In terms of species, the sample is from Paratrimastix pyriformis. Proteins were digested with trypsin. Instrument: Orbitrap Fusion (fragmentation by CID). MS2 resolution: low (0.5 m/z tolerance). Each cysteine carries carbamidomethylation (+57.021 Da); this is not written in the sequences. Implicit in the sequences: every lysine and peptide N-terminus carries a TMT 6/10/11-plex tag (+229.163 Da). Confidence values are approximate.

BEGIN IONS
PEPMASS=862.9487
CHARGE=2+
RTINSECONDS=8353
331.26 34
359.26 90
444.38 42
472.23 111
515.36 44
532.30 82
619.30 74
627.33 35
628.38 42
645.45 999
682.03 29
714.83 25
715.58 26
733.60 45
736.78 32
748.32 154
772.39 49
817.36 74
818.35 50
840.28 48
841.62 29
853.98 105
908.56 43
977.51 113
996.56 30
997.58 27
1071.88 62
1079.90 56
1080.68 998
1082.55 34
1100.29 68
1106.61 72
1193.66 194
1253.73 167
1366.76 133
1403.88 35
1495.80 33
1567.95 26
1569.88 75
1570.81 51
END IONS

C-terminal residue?
R, that is, arginine.

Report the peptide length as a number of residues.
Residue count: 12.

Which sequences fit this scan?
EIFECGDLPLFR
How sure: very high
Also possible: none in contention

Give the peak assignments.
m/z 532.30: y4
m/z 645.45: y5
m/z 817.36: y7
m/z 977.51: y8
m/z 1106.61: y9
m/z 1253.73: y10
m/z 1366.76: y11
m/z 359.26: b1
m/z 472.23: b2
m/z 619.30: b3
m/z 748.32: b4
m/z 908.56: b5
m/z 1080.68: b7
m/z 1193.66: b8
m/z 1403.88: b10
m/z 515.36: y4-NH3
m/z 628.38: y5-NH3
m/z 331.26: a1
m/z 444.38: a2
m/z 853.98: prec-H2O²⁺
m/z 818.35: y7 iso1

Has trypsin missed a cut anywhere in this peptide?
Missed sites: 0.

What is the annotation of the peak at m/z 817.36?
The m/z 817.36 peak is y7, meaning the last 7 residues (GDLPLFR), charge 1+.

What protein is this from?
FYR N-terminal domain-containing protein (PAPYR_10610, A0ABQ8U5L4), residues 191 to 202.

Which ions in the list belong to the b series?
b1, b2, b3, b4, b5, b7, b8 and b10.